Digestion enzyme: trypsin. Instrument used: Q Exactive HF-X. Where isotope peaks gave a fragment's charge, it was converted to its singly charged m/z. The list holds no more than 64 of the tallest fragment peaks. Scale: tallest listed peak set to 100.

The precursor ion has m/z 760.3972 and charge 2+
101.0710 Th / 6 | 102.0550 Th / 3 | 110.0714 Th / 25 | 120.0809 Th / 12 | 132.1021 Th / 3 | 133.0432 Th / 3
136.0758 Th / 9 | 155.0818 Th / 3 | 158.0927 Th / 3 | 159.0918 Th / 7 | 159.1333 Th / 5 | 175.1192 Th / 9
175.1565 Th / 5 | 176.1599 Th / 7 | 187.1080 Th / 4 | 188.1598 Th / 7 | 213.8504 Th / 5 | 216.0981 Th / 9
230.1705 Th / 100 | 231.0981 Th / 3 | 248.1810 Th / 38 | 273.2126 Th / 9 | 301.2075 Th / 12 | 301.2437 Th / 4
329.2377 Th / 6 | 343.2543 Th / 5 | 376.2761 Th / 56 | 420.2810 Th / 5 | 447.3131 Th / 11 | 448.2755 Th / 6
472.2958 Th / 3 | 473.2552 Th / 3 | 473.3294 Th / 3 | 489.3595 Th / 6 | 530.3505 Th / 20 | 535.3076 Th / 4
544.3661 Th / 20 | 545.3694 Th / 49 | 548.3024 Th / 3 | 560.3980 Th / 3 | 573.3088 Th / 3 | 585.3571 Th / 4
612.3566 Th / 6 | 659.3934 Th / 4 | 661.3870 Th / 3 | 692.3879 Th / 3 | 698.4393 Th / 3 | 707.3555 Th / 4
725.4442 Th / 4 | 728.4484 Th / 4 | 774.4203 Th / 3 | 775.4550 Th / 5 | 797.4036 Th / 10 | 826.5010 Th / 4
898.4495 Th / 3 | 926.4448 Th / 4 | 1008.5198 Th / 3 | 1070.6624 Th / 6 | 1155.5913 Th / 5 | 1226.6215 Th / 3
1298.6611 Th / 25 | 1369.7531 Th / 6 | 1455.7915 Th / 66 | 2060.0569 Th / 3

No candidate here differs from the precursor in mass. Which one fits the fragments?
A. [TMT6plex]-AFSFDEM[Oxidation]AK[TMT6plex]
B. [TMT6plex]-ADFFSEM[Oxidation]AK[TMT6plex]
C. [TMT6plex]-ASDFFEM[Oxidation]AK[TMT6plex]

Answer A: [TMT6plex]-AFSFDEM[Oxidation]AK[TMT6plex]. Matching the b and y ions to the spectrum gives 7 for A, 5 for B and 5 for C.

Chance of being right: 99%
Peak assignments: 102.0550 imm. E, 120.0809 imm. F, 230.1705 whole tag, 273.2126 a1+, 301.2075 b1+, 376.2761 y1+, 420.2810 a2+, 447.3131 y2+, 448.2755 b2+, 530.3505 y3-CH4SO+, 535.3076 b3+, 659.3934 y4-CH4SO+, 774.4203 y5-CH4SO+, 797.4036 b5+, 898.4495 a6+, 926.4448 b6+, 1008.5198 y7-CH4SO+, 1155.5913 y8-CH4SO+